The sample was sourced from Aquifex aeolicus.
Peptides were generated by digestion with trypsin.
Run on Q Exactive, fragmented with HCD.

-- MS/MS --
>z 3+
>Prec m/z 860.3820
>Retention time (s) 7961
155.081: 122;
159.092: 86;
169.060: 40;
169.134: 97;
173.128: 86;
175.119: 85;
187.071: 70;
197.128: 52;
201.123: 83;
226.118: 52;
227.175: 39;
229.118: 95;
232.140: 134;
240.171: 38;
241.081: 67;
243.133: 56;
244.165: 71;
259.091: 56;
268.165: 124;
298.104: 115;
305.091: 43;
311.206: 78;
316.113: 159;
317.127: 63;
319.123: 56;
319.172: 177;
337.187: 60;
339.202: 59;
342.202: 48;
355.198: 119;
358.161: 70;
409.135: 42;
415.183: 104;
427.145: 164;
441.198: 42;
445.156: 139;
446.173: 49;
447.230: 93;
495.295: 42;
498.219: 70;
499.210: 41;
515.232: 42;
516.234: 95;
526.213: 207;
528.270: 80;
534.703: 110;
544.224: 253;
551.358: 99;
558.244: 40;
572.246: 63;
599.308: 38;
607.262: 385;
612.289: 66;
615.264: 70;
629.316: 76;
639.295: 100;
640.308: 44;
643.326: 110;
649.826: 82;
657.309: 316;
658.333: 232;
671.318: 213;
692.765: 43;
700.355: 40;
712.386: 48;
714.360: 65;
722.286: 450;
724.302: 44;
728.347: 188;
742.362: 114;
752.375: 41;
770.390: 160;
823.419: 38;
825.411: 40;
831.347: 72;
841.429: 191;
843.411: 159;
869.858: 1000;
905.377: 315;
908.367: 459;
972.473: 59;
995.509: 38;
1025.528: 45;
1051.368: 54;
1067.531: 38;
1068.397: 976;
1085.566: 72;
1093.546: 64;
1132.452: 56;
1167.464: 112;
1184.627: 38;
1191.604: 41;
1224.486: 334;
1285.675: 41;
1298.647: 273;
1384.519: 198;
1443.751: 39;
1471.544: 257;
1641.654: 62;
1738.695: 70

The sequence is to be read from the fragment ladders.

Precursor at m/z 860.3820 and 3+, hence neutral mass 2578.124 Da.

Start at 19.018 (water plus a proton) and follow the y series from the C-terminus:
y1 175.119: +156.101 = R
y2 232.140: +57.021 = G
y3 319.172: +87.032 = S
y4 447.230: +128.058 = Q
y5 607.262: +160.032 = C(+57.02)
y6 722.286: +115.024 = D
y7 908.367: +186.081 = W
y8 1068.397: +160.030 = C(+57.02)
y9 1167.464: +99.067 = V
y10 1224.486: +57.022 = G
y11 1384.519: +160.033 = C(+57.02)
y12 1471.544: +87.025 = S
y14 1641.654: +170.110 = a gap (could be A + V, or G + L/I, in either order)
y15 1738.695: +97.041 = P
Step from the final y ion to the whole peptide (MH+): 840.44 = a gap, left open

The b series goes from the N-terminus, and its starting value is a proton (1.007):
b? 187.071: +186.064 = a gap (could be W, or A + D, or E + G, in either order)
b? 316.113: +129.042 = E
b? 445.156: +129.043 = E
b? 544.224: +99.068 = V
b? 657.309: +113.085 = L/I
b? 770.390: +113.081 = L/I
b? 841.429: +71.039 = A
b? 995.509: +154.080 = a gap (could be G + P, in either order)

Given the precursor mass, the b ion at 995.509 and the y ion at 1641.654 break bonds that are 57.02 apart: G
Given the precursor mass, the b ion at 995.509 and the y ion at 1471.544 break bonds that are 113.09 apart: L/I

Result: [186.064 Da]EEVLLAPGLSC[Carbamidomethyl]GVC[Carbamidomethyl]WDC[Carbamidomethyl]QSGR, incomplete where a mass is shown. Leu and Ile weigh the same, so both are written L.

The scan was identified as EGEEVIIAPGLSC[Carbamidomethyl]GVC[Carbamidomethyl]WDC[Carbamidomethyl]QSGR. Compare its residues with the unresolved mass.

The gap of 186.064 is EG, calculated 186.064.
The whole peptide comes to 2578.125 Da, against 2578.124 measured.

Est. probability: 0.99
Matched peaks:
155.08: int(PG)
159.09: imm. W
169.06: b2-18
173.13: int(LS-28)
175.12: y1
187.07: b2
201.12: int(LS)
226.12: int(APG)
227.18: int(II)
229.12: int(EV)
232.14: y2
241.08: int(EE-18)
259.09: int(EE)
268.17: int(PGL)
298.10: b3-18
305.09: int(SC[Carbamidomethyl]G)
316.11: b3
317.13: int(C[Carbamidomethyl]GV)
319.17: y3
339.20: int(IAPG)
342.20: int(EVI)
355.20: int(PGLS)
358.16: int(EEV)
415.18: int(GEEV)
427.15: b4-18
445.16: b4
446.17: y7-17(2+)
447.23: y4
526.21: b5-18
534.70: y8(2+)
544.22: b5
572.25: int(PGLSC[Carbamidomethyl]G)
607.26: y5
629.32: a6
639.30: b6-18
657.31: b6
692.77: y11(2+)
722.29: y6
752.38: b7-18
770.39: b7
823.42: b8-18
841.43: b8
869.86: y15(2+)
905.38: y16(2+)
908.37: y7
995.51: b10
1051.37: y8-17
1068.40: y8
1167.46: y9
1224.49: y10
1384.52: y11
1471.54: y12
1641.65: y14
1738.70: y15